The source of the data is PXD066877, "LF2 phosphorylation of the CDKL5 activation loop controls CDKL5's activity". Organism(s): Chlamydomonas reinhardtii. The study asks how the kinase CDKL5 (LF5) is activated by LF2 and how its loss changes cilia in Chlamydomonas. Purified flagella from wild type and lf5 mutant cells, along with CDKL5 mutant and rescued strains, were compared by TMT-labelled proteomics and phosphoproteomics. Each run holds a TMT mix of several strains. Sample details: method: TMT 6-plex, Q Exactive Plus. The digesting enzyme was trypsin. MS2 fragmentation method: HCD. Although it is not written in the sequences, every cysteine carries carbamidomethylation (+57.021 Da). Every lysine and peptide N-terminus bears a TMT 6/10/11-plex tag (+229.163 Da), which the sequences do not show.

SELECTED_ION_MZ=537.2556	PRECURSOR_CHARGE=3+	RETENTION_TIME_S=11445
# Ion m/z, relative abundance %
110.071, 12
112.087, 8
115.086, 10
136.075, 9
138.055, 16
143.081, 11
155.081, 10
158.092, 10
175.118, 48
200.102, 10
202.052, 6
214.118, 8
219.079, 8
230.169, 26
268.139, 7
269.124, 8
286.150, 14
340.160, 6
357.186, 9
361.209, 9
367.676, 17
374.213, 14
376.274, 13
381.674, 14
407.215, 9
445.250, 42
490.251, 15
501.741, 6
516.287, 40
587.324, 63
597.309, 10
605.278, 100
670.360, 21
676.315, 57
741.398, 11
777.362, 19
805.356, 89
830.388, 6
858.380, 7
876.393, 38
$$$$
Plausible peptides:
* MEDAEAM[+15.9949]AAAAQR	0.99
Modifications: oxidation on M7
Chemical formula: C61[13C]4H109N18[15N]O24S2
Monoisotopic mass: 1608.7439 Da
Matched intensity: 82%
Backbone bonds with an ion: 11 of 12
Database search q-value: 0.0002
From protein: Uncharacterized protein (CHLRE_09g389150v5, A0A2K3DDM6)
Protein positions: 266-278
Organism: Chlamydomonas reinhardtii
What each peak is: Imm-R-NH3 at 112.087, AA-CO internal at 115.086, AA internal at 143.081, y1-NH3 at 158.092, y1 at 175.118, AQ internal at 200.102, AAA internal at 214.118, AM[+15.9949] internal at 219.079, tag ion at 230.169, y2-NH3 at 286.150, y3-NH3 at 357.186, b1 at 361.209, y3 at 374.213, y4 at 445.250, b2 at 490.251, y5 at 516.287, y6 at 587.324, b3 at 605.278, y7-CH4SO at 670.360, b4 at 676.315, y8-CH4SO at 741.398, a5 at 777.362, b5 at 805.356, b6-H2O at 858.380, b6 at 876.393